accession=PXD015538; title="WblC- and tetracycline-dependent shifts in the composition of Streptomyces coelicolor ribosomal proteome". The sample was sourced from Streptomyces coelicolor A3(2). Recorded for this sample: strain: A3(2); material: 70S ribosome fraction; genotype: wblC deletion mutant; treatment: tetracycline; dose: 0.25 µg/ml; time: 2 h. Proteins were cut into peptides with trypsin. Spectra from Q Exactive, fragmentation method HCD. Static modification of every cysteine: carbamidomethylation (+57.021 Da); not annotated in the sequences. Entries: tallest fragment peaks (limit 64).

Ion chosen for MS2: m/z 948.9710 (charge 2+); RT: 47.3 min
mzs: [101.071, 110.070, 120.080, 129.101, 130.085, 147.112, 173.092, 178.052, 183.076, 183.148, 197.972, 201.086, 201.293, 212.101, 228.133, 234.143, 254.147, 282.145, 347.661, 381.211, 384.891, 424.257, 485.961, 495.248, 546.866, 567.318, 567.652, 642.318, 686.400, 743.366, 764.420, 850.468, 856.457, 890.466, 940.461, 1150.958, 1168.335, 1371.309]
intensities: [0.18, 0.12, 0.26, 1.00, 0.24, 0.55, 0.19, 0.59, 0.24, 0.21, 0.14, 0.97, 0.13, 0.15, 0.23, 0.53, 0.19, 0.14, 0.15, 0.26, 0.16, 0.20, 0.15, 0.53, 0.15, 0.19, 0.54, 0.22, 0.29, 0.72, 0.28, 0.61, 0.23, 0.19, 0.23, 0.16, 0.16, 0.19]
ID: EAVQDGNAQKITFNFSK - high, 99%
Modifications: none; Mass error: -5.4 ppm; Share of listed intensity explained: 57%; Cleavages seen: 8 of 16; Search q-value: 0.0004; Residues whose order the peaks leave open: E1-A2, V3-K10
Peak labels: 101.071 imm. Q, 120.080 imm. F, 129.101 y(1)-H2O, 130.085 y(1)-NH3, 147.112 y(1), 173.092 a(2), 183.076 b(2)-H2O, 201.086 b(2), 228.133 int VQ, 234.143 y(2), 282.145 b(3)-H2O, 381.211 y(3), 495.248 y(4), 642.318 y(5), 743.366 y(6), 856.457 y(7), 940.461 parent-NH3(2+)